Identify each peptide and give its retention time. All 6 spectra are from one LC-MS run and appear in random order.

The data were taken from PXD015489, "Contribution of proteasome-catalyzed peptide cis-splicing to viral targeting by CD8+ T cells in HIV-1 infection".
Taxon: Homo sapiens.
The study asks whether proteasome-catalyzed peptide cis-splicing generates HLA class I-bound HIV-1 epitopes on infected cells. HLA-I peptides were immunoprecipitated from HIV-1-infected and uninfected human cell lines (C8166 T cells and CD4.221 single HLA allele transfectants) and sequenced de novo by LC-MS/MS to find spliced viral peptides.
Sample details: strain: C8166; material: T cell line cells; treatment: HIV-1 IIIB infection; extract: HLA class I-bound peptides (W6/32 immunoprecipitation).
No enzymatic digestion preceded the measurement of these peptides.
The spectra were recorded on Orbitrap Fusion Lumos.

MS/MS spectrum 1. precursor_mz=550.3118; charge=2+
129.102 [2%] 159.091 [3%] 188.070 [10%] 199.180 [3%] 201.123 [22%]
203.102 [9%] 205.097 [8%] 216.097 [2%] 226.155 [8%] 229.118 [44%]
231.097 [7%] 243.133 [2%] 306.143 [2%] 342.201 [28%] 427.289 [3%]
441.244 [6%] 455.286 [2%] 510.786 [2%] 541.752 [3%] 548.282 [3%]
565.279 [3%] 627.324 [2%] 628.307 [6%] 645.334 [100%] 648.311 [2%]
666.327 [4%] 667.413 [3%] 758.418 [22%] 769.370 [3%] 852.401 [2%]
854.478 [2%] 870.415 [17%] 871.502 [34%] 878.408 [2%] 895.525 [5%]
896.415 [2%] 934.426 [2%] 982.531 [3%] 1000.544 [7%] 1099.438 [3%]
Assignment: VELLPKSQW 99%
Labelled peaks: 205.097 = y1, 548.282 = y4, 645.334 = y5, 758.418 = y6, 871.502 = y7, 1000.544 = y8, 229.118 = b2, 342.201 = b3, 455.286 = b4, 895.525 = b8, 627.324 = y5-H2O, 628.307 = y5-NH3, 854.478 = y7-NH3, 982.531 = y8-H2O, 201.123 = a2, 427.289 = a4, 216.097 = int. SQ, 226.155 = int. PK, 243.133 = int. EL, 441.244 = int. PKSQ, 159.091 = Imm-W
Recorded at 54.5 min

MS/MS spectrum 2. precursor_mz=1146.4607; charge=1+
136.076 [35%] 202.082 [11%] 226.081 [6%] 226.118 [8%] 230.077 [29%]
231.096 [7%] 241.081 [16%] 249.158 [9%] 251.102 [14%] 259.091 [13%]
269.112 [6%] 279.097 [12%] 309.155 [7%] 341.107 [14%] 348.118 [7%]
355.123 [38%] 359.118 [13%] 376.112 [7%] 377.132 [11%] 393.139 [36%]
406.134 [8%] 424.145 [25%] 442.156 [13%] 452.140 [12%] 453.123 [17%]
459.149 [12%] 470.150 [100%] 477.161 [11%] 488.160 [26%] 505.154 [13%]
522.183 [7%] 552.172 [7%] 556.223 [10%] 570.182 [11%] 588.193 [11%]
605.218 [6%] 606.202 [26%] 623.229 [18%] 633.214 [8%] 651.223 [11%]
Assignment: EENDYINSY 99%
Labelled peaks: 269.112 = y2, 259.091 = b2, 488.160 = b4, 651.223 = b5, 251.102 = y2-H2O, 470.150 = b4-H2O, 633.214 = b5-H2O, 231.096 = a2, 623.229 = a5, 341.107 = int. END-H2O, 359.118 = int. END, 393.139 = int. NDY, 522.183 = int. ENDY, 136.076 = Imm-Y
Recorded at 49.2 min

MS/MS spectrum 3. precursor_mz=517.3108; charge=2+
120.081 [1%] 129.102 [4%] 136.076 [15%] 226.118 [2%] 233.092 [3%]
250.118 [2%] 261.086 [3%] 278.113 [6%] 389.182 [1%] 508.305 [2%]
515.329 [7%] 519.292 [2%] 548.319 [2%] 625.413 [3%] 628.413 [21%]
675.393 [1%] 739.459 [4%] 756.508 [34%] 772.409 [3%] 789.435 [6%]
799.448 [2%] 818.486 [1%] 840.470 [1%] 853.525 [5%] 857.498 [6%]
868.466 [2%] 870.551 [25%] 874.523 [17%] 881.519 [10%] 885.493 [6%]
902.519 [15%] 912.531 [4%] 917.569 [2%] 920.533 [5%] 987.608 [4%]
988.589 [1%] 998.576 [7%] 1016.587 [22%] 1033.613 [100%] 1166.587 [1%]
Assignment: YNKLRNLL 99%
Labelled peaks: 515.329 = y4, 628.413 = y5, 756.508 = y6, 870.551 = y7, 278.113 = b2, 519.292 = b4, 675.393 = b5, 789.435 = b6, 902.519 = b7, 853.525 = y7-NH3, 261.086 = b2-NH3, 389.182 = b3-NH3, 772.409 = b6-NH3, 885.493 = b7-NH3, 250.118 = a2, 874.523 = a7, 508.305 = precursor-H2O++, 1033.613 = precursor, 136.076 = Imm-Y
Recorded at 37.3 min

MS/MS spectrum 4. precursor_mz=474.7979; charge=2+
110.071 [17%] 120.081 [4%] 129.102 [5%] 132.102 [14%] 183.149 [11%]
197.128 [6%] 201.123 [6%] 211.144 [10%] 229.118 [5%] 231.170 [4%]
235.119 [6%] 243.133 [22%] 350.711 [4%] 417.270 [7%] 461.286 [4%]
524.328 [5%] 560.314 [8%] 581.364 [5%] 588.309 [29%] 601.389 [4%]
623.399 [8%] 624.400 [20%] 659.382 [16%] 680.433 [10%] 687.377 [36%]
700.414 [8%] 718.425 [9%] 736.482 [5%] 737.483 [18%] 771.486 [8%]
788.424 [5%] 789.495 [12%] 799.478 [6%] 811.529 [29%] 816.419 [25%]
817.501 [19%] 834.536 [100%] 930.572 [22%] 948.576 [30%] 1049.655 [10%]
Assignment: HPLLKEVL 98%
Labelled peaks: 132.102 = y1, 231.170 = y2, 601.389 = y5, 811.529 = y7, 235.119 = b2, 461.286 = b4, 718.425 = b6, 817.501 = b7, 700.414 = b6-H2O, 350.711 = b6-H2O++, 799.478 = b7-H2O, 789.495 = a7, 581.364 = int. PLLKE, 680.433 = int. PLLKEV, 110.071 = Imm-H
Recorded at 40.2 min

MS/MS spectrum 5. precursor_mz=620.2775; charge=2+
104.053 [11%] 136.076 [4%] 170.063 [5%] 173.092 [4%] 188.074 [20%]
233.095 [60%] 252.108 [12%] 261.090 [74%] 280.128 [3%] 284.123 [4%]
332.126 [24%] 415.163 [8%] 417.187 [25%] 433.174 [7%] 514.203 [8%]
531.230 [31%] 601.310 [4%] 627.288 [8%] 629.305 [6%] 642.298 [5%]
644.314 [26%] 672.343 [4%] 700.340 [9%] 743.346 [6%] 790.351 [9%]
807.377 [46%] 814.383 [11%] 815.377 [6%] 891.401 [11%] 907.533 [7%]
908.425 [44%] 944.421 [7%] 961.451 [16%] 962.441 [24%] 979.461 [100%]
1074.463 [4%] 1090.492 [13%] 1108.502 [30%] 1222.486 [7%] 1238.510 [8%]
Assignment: MEATYINHNF 99%
Labelled peaks: 280.128 = y2, 417.187 = y3, 531.230 = y4, 644.314 = y5, 807.377 = y6, 908.425 = y7, 979.461 = y8, 1108.502 = y9, 261.090 = b2, 332.126 = b3, 433.174 = b4, 1074.463 = b9, 514.203 = y4-NH3, 627.288 = y5-NH3, 790.351 = y6-NH3, 891.401 = y7-NH3, 961.451 = y8-H2O, 962.441 = y8-NH3, 1090.492 = y9-H2O, 415.163 = b4-H2O, 233.095 = a2, 173.092 = int. AT, 252.108 = int. NH, 104.053 = Imm-M, 136.076 = Imm-Y
Recorded at 43.7 min

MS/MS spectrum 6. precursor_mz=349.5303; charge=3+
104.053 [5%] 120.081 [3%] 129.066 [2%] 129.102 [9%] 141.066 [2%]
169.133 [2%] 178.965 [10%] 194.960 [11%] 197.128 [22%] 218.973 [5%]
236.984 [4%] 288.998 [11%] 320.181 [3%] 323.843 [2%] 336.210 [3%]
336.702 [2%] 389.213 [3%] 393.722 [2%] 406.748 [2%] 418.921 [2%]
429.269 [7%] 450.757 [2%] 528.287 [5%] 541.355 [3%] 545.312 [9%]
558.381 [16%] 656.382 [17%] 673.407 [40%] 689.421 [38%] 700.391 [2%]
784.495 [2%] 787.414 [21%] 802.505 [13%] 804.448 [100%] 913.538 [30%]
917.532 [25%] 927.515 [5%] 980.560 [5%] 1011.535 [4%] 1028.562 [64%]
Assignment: ELMKRVRD 99%
Labelled peaks: 389.213 = y3, 545.312 = y4, 673.407 = y5, 804.448 = y6, 917.532 = y7, 913.538 = b7, 528.287 = y4-NH3, 656.382 = y5-NH3, 393.722 = y6-H2O++, 450.757 = y7-NH3++, 104.053 = Imm-M
Recorded at 24.4 min